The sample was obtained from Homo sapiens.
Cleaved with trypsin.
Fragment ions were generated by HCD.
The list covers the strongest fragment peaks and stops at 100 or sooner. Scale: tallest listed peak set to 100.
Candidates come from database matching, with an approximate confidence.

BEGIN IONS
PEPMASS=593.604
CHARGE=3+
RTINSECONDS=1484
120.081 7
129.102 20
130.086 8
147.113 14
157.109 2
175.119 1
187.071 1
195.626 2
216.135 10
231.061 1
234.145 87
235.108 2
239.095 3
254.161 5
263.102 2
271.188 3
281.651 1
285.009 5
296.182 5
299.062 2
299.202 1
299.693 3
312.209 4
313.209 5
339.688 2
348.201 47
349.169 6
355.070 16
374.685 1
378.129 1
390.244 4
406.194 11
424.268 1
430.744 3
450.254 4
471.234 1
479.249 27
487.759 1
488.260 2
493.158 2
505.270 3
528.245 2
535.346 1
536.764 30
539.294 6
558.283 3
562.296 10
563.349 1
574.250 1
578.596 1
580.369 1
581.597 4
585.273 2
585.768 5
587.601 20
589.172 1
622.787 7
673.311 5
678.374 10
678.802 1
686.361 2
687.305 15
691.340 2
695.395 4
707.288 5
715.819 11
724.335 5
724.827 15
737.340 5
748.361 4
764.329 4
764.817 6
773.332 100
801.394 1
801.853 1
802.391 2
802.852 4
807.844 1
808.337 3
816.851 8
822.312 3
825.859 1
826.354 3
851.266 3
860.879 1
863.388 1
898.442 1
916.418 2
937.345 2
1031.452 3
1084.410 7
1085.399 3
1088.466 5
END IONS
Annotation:
- 147.113: y1
- 234.145: y2
- 349.169: y3
- 406.194: y4
- 707.288: y7
- 822.312: y8
- 937.345: y9
- 1084.410: y10
- 313.209: b2
- 157.109: b2(2+)
- 580.369: b5
- 695.395: b6
- 348.201: b6(2+)
- 479.249: b8(2+)
- 536.764: b9(2+)
- 622.787: b11(2+)
- 687.305: b12(2+)
- 715.819: b13(2+)
- 773.332: b14(2+)
- 816.851: b15(2+)
- 129.102: y1-H2O
- 130.086: y1-NH3
- 216.135: y2-H2O
- 574.250: y6-H2O
- 802.852: y15-H2O(2+)
- 296.182: b2-NH3
- 450.254: b4-NH3
- 678.374: b6-NH3
- 339.688: b6-NH3(2+)
- 528.245: b9-NH3(2+)
- 585.273: b10-H2O(2+)
- 585.768: b10-NH3(2+)
- 764.329: b14-H2O(2+)
- 764.817: b14-NH3(2+)
- 807.844: b15-H2O(2+)
- 808.337: b15-NH3(2+)
- 587.601: prec-H2O(3+)
- 187.071: int. GE
- 231.061: int. DD
- 235.108: int. DF-CO
- 254.161: int. RP
- 263.102: int. DF
- 378.129: int. DFD
- 424.268: int. RPGL
- 493.158: int. DFDD
- 120.081: F immonium
Possible peptides:
* RRPGLDFDDDGEGN(deam)SK, firm
Elemental formula: C72H111N23O30 | Calculated mass: 1777.7867 Da | Matched intensity: 78% | Bonds covered: 11 of 15 | Protein: Aryl hydrocarbon receptor nuclear translocator (ARNT, P27540) | Protein positions: 43-58 | Species: Homo sapiens | Stretches of unproven order: P3-L5, D10-G11